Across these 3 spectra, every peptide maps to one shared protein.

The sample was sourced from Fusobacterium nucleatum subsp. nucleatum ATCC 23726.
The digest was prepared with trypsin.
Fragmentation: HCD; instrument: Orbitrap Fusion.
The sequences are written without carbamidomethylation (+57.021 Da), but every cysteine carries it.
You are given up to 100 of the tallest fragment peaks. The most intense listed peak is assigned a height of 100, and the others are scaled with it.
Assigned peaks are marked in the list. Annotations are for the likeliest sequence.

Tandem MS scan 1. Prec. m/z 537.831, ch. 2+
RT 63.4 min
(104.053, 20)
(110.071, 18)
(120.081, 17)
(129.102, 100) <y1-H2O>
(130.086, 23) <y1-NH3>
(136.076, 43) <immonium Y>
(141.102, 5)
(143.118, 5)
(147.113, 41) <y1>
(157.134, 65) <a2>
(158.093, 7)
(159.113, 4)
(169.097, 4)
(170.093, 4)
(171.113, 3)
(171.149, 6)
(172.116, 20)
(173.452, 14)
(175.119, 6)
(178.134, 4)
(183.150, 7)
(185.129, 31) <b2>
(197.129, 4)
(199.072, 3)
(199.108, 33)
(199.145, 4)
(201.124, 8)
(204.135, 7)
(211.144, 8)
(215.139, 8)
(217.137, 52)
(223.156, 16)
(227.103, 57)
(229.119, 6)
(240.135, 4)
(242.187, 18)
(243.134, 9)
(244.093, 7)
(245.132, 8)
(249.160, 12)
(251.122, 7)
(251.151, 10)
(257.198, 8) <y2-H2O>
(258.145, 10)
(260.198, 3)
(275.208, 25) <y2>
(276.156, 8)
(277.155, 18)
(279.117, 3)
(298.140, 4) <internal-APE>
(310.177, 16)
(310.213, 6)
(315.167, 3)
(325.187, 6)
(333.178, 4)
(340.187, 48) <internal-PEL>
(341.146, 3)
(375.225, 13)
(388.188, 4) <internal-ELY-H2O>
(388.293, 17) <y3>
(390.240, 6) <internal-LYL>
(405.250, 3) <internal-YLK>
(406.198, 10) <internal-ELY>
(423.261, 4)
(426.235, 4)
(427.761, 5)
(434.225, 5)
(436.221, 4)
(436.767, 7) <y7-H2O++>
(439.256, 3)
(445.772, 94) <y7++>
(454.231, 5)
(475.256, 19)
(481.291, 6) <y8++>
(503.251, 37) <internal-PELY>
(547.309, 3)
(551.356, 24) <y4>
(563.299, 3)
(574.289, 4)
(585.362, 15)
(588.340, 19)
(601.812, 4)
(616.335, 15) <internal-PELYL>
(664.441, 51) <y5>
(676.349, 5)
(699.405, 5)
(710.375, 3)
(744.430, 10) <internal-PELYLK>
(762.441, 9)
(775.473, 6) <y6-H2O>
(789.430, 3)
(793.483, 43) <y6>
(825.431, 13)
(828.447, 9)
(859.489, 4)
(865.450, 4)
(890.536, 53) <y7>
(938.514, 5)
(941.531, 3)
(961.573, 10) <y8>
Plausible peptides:
1. IAPELYLKK (99%)
Likely interfering peptide: MLENPIVEK, 2+, precursor 536.79. Ions: b2 245.132, y2 276.156, y3 375.225, y5 585.362, y6 699.405, y7 828.447, y8 941.531

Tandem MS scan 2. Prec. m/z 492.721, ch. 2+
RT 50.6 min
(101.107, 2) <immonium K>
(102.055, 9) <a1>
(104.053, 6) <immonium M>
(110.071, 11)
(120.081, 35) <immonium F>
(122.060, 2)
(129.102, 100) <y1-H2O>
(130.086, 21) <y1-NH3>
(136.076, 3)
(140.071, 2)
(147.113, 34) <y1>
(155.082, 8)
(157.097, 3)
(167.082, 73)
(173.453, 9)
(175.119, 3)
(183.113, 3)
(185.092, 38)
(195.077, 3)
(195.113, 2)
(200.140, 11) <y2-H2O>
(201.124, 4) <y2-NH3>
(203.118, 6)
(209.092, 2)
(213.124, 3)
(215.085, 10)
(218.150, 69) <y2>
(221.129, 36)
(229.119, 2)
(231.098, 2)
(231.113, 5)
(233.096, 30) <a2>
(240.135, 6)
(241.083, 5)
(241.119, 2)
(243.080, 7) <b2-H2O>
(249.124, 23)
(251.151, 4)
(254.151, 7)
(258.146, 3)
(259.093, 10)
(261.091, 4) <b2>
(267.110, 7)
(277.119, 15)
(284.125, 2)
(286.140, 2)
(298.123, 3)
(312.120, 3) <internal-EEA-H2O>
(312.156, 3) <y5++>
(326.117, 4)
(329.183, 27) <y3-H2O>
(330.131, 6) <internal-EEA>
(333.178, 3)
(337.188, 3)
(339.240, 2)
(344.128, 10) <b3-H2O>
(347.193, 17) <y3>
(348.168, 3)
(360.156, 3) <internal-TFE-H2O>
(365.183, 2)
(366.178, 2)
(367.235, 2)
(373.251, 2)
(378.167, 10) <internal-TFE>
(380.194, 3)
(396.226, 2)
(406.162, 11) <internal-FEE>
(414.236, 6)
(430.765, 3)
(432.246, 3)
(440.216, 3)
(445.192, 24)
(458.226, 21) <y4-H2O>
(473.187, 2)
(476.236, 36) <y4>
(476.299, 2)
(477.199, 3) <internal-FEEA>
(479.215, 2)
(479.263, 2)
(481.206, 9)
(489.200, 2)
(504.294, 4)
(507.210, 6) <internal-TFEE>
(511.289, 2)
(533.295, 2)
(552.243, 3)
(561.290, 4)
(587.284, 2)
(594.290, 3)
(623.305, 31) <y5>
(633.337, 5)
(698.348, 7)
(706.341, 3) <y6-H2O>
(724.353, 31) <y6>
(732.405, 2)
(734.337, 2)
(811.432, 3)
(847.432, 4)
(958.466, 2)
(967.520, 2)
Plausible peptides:
1. EMTFEEAK (99%)
Likely interfering peptide: GVKEPGVLHEVDAK, 3+, precursor 493.27. Ions: b2 157.097, y3 333.178, b4 414.236, y4 432.246, b5 511.289, y5 561.290, y6 698.348, y7 811.432, y9 967.520

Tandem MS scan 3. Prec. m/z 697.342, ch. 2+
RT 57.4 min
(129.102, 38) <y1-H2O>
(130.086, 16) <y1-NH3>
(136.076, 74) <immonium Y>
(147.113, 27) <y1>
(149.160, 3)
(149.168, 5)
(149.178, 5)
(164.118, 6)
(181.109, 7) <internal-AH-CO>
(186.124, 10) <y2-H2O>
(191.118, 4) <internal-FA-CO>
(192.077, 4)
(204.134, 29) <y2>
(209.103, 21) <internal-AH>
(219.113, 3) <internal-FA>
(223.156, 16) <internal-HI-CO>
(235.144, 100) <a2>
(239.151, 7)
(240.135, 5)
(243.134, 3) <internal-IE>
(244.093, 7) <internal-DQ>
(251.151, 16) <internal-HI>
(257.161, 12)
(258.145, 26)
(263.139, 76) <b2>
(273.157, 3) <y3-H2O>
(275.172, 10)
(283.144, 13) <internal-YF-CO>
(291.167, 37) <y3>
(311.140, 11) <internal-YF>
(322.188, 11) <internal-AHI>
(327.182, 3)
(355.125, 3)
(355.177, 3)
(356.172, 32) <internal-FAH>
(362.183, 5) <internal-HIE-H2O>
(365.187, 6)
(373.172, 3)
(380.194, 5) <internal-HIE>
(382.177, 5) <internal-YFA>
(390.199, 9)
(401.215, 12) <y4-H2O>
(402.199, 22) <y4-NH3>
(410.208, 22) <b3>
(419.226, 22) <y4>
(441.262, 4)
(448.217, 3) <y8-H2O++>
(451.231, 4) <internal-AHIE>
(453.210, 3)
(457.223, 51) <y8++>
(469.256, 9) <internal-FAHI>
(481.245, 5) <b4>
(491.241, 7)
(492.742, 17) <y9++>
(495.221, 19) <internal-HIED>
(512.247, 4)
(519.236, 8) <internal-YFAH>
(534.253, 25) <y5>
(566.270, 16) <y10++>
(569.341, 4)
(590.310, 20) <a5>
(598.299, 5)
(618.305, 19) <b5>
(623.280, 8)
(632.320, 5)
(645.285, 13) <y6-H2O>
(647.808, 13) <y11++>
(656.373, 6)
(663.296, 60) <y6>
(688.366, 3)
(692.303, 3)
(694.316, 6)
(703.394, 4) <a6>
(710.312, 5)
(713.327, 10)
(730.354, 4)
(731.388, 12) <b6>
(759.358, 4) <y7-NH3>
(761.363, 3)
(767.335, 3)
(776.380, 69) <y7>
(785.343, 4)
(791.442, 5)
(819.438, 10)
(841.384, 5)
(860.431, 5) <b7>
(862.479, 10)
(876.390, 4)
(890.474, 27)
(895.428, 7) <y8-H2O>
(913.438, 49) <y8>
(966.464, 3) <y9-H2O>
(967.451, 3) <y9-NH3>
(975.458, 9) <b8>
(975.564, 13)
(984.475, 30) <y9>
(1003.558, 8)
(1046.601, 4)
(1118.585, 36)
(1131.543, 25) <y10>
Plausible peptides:
1. VYFAHIEDQSGK (99%)

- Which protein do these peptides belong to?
  Lysine--tRNA ligase (lysS, Q8RG52).

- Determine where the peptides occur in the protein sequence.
  VYFAHIEDQSGK (71-82), IAPELYLKK (226-234), EMTFEEAK (331-338).

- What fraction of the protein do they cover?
  Of 493 residues, they cover 29 (6%).